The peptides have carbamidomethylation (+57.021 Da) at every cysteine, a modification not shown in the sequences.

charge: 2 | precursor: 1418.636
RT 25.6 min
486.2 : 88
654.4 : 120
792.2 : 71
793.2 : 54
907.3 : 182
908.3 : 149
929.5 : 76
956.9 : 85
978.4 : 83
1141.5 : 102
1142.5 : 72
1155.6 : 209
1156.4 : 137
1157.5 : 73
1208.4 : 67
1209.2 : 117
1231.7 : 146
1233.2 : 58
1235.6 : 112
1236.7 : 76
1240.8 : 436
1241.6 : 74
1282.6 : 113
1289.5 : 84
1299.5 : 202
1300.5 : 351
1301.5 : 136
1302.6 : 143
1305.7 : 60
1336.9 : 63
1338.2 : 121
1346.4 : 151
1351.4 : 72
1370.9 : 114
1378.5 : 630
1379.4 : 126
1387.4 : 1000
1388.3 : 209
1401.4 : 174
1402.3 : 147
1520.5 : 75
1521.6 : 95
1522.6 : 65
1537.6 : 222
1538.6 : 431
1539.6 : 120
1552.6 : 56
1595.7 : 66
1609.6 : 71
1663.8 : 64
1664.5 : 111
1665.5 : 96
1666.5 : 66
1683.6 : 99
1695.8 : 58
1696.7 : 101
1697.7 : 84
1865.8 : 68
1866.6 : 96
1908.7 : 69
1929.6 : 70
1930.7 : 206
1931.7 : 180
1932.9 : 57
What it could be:
#1 NGADHLLADAYSGHDGSPEM[Oxidation]QPAPQNK (prob. 90%)
Modified residues: oxidation on M20
Elemental formula: C118H178N36O44S
Calculated mass: 2835.2518 Da
Share of listed intensity explained: 19%
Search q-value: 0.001
Protein: NMDA receptor synaptonuclear signaling and neuronal migration factor (NSMF, Q6X4W1)
Position in protein: 42-68
Annotated peaks:
486.2 → y4
654.4 → y6
792.2 → b8
907.3 → b9
929.5 → y8
978.4 → b10
1141.5 → b11
1142.5 → b11 iso1
1155.6 → y10
1156.4 → y10 iso1
1299.5 → y12
1520.5 → b15-NH3
1537.6 → b15
1695.8 → y16
1929.6 → y18

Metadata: The sample was taken from Homo sapiens. Recorded for this sample: strain: HEK293T; material: cell lysate; extract: FLAG-M2 immunoprecipitation, in-gel digest. Peptides were produced with trypsin as the protease. The peptide ions were fragmented by CID; the mass spectrometer was Orbitrap Fusion Lumos. Expect fragment mass errors of up to 0.5 m/z.